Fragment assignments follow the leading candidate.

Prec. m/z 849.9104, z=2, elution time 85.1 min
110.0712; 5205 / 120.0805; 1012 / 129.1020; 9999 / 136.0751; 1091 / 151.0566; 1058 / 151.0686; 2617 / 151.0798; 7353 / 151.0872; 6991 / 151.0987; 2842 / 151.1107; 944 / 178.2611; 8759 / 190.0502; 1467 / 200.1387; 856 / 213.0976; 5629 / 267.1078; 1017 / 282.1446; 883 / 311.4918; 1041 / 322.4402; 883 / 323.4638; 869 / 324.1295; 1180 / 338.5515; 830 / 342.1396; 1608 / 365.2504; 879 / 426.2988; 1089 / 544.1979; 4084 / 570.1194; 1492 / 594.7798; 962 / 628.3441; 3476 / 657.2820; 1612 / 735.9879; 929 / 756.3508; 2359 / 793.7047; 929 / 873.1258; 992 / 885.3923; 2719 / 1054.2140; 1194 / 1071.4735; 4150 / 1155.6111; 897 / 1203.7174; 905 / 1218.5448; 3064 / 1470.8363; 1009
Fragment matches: y2 213.0976; y3 342.1396; y5 544.1979; y6 657.2820; y7 756.3508; y8 885.3923; y9 1071.4735; y10 1218.5448; b3 282.1446; b6 628.3441; b10 1155.6111; y3-H2O 324.1295; imm H 110.0712; imm F 120.0805
Assignment: [Gln->pyro-Glu]-QIGAKFWEVISDEHG
Est. probability: 99%
Formula: C78H111N19O24 | Share of listed intensity explained: 39% | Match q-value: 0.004 | Measured neutral mass: 1697.806 Da | Order not fixed by the main ion series: Q1-G3, A4-K5, S11-D12, H14-G15

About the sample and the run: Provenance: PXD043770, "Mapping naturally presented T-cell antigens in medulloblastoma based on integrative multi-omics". The biological source of the sample is Homo sapiens. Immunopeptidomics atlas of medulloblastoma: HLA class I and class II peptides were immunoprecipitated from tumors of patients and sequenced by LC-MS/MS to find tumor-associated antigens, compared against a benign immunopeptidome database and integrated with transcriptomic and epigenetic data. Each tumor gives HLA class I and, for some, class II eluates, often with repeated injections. Recorded for this sample: material: brain tumor tissue; clinical group: medulloblastoma; extract: HLA class II immunoprecipitation (Tü39 and L243). Note that the peptides were measured with no protease digestion. Data were collected with HCD fragmentation on Orbitrap Fusion Lumos.